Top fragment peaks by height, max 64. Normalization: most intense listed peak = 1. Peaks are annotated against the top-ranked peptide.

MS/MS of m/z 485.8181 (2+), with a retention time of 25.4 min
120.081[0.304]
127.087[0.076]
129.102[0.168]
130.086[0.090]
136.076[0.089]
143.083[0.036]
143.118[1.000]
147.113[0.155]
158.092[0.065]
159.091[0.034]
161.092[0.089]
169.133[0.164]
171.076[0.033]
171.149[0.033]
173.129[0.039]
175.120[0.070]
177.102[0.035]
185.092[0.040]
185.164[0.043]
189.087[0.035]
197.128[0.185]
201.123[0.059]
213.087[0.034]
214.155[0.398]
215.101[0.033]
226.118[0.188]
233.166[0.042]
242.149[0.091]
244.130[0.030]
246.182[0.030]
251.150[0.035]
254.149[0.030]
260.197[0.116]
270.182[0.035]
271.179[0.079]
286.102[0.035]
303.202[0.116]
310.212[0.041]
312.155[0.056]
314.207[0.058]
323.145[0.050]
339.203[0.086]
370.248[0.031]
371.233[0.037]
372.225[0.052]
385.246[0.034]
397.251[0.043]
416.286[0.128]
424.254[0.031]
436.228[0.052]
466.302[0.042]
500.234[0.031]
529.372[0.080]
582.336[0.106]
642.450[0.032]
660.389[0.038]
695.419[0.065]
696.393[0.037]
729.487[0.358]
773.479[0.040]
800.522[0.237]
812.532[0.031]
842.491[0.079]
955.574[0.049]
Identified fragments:
| m/z | ion |
|---|---|
| 147.113 | y1 |
| 246.182 | y2 |
| 303.202 | y3 |
| 416.286 | y4 |
| 529.372 | y5 |
| 642.450 | y6 |
| 729.487 | y7 |
| 800.522 | y8 |
| 242.149 | b2 |
| 129.102 | y1-H2O |
| 130.086 | y1-NH3 |
| 424.254 | b4-H2O |
| 143.118 | a1 |
| 214.155 | a2 |
| 173.129 | int SI-CO |
| 201.123 | int SI |
| 270.182 | int LGV |
| 314.207 | int SII |
| 385.246 | int ASII |
Putative peptide: (+57.02)-LASIILGVK 0.85
PTMs: carbamidomethylation on the N-terminus; Molecular formula: C45H83N11O12; Monoisotopic mass: 969.6223 Da; Intensity explained: 52%; Measured neutral mass: 969.622 Da; Residues whose order the peaks leave open: none

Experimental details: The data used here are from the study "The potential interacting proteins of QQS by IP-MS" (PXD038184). Source species: Arabidopsis thaliana. The sample: material: anthers; time: flower stage 12-15; extract: immunoprecipitate. Proteins were proteolysed with trypsin. Instrument = LTQ; fragmentation = HCD.